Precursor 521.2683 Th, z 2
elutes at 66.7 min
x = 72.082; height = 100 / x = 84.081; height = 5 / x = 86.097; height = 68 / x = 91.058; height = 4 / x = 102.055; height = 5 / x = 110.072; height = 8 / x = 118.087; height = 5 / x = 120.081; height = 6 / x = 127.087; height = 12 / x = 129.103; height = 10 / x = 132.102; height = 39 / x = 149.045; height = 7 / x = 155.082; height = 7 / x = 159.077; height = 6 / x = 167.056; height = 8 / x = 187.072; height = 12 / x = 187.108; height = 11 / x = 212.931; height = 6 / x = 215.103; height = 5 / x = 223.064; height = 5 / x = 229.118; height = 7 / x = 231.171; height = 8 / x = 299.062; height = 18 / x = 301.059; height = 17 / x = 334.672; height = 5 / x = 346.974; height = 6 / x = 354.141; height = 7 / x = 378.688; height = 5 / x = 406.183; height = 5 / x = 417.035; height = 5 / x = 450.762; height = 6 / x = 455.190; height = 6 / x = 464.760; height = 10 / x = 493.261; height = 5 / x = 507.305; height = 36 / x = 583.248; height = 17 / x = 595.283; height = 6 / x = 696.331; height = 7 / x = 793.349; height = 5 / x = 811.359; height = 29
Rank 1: SEHTGAIDVL
Conf.: very high, 99%
Calculated mass: 1040.5138 Da
Error: +7.9 ppm
Share of listed intensity explained: 62%
Protein: Protein TMED8 (TMED8, Q6PL24)
Location: 127-136
Neutral mass: 1040.522 Da
Order not fixed by the main ion series: S1-H3, G5-A6
Marked peaks: 72.082 [Imm-V], 86.097 [Imm-L/I], 132.102 [y1], 811.359 [b8], 583.248 [b6], 187.108 [int(DV-CO)], 110.072 [Imm-H], 231.171 [y2], 229.118 [int(ID)], 354.141 [b3], 696.331 [b7], 455.190 [b4], 159.077 [int(TG)], 102.055 [Imm-E], 406.183 [b8 2+], 215.103 [int(DV)], 793.349 [b8-H2O]

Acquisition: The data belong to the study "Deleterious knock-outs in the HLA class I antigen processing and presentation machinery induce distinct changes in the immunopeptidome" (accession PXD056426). Species sampled: Homo sapiens. Conditions of this sample: strain: HAP1; material: cultured cells; extract: HLA class I immunopeptides (W6/32 immunoprecipitation). Which protease was used? None; the peptides were measured undigested. The spectra come from Q Exactive HF, and fragmentation was by HCD.